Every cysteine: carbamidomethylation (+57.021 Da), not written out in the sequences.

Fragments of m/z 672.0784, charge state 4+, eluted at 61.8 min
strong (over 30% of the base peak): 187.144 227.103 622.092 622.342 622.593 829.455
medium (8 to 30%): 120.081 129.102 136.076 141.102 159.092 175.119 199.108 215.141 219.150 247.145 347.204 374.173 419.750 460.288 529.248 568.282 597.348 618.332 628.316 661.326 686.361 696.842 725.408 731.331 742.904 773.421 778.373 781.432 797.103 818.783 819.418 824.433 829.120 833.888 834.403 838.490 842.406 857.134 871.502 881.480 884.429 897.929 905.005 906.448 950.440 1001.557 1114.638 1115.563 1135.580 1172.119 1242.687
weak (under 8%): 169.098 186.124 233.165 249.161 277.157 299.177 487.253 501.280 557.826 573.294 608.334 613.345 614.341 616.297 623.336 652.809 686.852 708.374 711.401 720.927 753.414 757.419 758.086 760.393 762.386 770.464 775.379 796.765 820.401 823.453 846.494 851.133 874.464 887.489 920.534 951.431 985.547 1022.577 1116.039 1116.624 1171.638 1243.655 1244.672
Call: VFPLSCAVQQYAWGKMGSNSEVAR (90%)
Elemental formula: C118H181N33O35S2 | Theoretical neutral mass: 2684.2839 Da | Precursor mass error: +0.2 ppm | Explained intensity: 19% | Bonds covered: 11 of 23 | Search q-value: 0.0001 | Protein match: Mannose-6-phosphate isomerase (MPI, P34949) | Order not fixed by the main ion series: V1-F2, P3-A7, G14-K15, M16-G17, S18-A23
Peak annotations:
120.081  immonium F
136.076  immonium Y
159.092  immonium W
175.119  y1
219.150  a2
247.145  b2
568.282  y11++
652.809  y12-NH3++
661.326  y12++
696.842  y13++
762.386  y7
775.379  b7
778.373  y14++
833.888  y15-NH3++
842.406  y15++
874.464  b8
897.929  y16-NH3++
950.440  y9

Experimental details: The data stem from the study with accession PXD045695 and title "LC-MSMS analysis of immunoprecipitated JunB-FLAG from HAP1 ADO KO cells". Sample species: Homo sapiens. Sample details: strain: HAP1; material: cells; genotype: ADO knockout, transfected with JUNB-FLAG plasmid; health: chronic myelogenous leukemia derived cell line; treatment: non-targeting control siRNA; dose: 25 nM siRNA; medium: IMDM; extract: JUNB-FLAG immunoprecipitation (Flag-Trap), Arg-C digest. Acquired on Orbitrap Eclipse with HCD.